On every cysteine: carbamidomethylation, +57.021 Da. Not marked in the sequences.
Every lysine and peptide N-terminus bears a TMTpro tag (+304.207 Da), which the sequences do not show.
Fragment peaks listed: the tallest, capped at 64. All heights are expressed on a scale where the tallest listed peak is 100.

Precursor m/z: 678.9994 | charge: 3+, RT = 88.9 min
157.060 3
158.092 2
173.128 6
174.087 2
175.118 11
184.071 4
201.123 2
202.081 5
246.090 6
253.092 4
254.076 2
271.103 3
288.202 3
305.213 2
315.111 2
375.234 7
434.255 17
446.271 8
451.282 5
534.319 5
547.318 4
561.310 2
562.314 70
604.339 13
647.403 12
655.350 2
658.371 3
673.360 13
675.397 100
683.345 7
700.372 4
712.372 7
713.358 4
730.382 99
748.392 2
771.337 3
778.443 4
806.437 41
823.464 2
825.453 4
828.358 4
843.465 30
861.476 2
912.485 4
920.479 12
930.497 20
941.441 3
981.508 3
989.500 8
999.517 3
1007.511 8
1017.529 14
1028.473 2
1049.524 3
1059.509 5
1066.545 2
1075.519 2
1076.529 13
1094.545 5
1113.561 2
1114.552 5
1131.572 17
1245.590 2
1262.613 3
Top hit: EQLMNSSLGS[Phospho]GTASLR
Est. probability: 0.99
Error: -0.7 ppm; Explained intensity: 88%; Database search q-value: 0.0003; Source protein: Disks large homolog 4 (Dlg4, P31016); Residues whose order the peaks leave open: none
Matched peaks:
mz,ion
158.09,y1-NH3
173.13,internal-SL-CO
174.09,internal-NS-CO
175.12,y1
184.07,internal-NS-H2O
201.12,internal-SL
202.08,internal-NS
246.09,internal-MN
288.20,y2
305.21,tag ion
375.23,y3
434.26,b1
446.27,y4
534.32,a2
547.32,y5
562.31,b2
604.34,y6
647.40,a3
658.37,b3-NH3
673.36,y7-H3PO4
675.40,b3
730.38,y8-H3PO4
771.34,y7
778.44,a4
806.44,b4
828.36,y8
843.47,y9-H3PO4
920.48,b5
930.50,y10-H3PO4
941.44,y9
989.50,b6-H2O
1007.51,b6
1017.53,y11-H3PO4
1028.47,y10
1066.55,a7
1076.53,b7-H2O
1094.55,b7
1131.57,y12-H3PO4
1262.61,y13-H3PO4

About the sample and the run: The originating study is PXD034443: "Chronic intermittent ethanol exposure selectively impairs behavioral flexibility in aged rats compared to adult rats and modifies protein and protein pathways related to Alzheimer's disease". In terms of species, the sample is from Rattus norvegicus. Conditions of this sample: material: hippocampus; time: young adult (8 weeks old at start); extract: phosphopeptide enrichment; tmt mix: ethanol gavage and water gavage rats; fraction: 3. The proteins had been digested by trypsin. Instrument for these spectra: Q Exactive HF.